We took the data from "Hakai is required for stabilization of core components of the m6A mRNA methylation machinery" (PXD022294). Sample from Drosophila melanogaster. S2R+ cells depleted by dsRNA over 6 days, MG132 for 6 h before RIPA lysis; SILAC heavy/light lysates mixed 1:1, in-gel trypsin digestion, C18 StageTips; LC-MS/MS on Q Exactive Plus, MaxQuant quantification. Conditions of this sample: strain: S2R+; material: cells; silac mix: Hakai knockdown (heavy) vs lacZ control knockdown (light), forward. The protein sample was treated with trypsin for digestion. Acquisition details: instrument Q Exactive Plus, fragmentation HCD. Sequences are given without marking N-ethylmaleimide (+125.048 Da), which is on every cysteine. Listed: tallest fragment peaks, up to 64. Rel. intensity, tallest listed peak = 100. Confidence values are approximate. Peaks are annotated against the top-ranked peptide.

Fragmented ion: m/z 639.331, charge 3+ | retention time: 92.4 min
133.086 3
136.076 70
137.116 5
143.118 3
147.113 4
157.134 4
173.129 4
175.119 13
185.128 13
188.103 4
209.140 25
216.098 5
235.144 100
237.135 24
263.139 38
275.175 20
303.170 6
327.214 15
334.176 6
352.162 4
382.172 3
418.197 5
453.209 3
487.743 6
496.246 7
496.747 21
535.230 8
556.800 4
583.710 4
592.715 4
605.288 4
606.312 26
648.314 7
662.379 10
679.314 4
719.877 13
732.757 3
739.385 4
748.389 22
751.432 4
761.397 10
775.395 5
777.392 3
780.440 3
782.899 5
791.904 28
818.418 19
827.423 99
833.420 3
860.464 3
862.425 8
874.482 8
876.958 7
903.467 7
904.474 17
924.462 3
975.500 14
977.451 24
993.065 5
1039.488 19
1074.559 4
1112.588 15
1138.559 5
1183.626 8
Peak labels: imm Y at 136.076; y1 at 175.119; int. ASG at 216.098; a2 at 235.144; b2 at 263.139; b3 at 334.176; y4 at 535.230; y9++ at 556.800; y5 at 648.314; y13++ at 719.877; y6 at 761.397; y15-H2O++ at 782.899; y15++ at 791.904; y16-H2O++ at 818.418; y16++ at 827.423; b17-H2O++ at 862.425; y7 at 874.482; y17++ at 876.958; y9 at 1112.588; y10 at 1183.626
Best hit: YVASGPSAAHTILINMDR
Chance of being right: 0.99
Calculated mass: 1914.9622 Da | Share of listed intensity explained: 55% | Cleavages seen: 11 of 17 | Species: Drosophila melanogaster | Measured neutral mass: 1914.971 Da | Order taken from the database: S4-G5, P6-A8, H10-T11, N15-D17
Looks chimeric with: HVDFGDILGM[+15.9949]R, charge 2, m/z 638.31; its peaks: b2 at 237.135; b3 at 352.162; y7 at 777.392; y8 at 924.462; y9 at 1039.488; y10 at 1138.559